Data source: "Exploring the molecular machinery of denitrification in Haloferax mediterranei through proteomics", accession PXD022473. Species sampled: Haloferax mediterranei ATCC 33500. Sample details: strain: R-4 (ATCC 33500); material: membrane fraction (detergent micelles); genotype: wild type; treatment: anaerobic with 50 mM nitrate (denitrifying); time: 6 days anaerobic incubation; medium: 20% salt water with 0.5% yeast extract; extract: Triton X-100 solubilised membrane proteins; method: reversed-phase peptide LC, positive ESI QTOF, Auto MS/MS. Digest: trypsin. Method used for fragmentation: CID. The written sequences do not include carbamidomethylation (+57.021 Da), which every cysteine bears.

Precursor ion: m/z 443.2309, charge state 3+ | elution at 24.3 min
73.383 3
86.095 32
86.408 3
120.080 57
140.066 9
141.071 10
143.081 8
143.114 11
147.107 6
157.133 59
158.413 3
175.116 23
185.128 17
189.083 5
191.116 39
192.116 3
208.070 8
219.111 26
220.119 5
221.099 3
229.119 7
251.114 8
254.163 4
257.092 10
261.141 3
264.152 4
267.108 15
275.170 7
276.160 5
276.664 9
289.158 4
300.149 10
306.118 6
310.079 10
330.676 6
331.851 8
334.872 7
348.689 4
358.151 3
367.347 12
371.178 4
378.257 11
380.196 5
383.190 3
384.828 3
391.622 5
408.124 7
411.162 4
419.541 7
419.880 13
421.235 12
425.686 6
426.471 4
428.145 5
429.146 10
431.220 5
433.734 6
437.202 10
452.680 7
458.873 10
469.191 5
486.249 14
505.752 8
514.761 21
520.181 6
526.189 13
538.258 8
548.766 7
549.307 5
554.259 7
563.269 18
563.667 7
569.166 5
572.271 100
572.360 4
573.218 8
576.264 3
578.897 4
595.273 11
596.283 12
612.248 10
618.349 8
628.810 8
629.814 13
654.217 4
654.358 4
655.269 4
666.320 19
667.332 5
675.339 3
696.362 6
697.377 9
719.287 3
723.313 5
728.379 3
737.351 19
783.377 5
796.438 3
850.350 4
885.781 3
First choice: ALDGSHEGATLTR
Est. probability: 90%
PTMs: none; Calculated monoisotopic mass: 1326.6528 Da; Intensity explained: 32%; Bonds covered: 6 of 12; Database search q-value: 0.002
Interpreted peaks: 175.12 -> y1, 618.35 -> y6, 486.25 -> y9(2+), 514.76 -> y10(2+), 572.27 -> y11(2+), 628.81 -> y12(2+), 419.54 -> y12(3+), 185.13 -> b2, 433.73 -> y8-H2O(2+), 505.75 -> y10-H2O(2+), 563.27 -> y11-H2O(2+), 157.13 -> a2, 411.16 -> GSHE internal, 86.10 -> imm L/I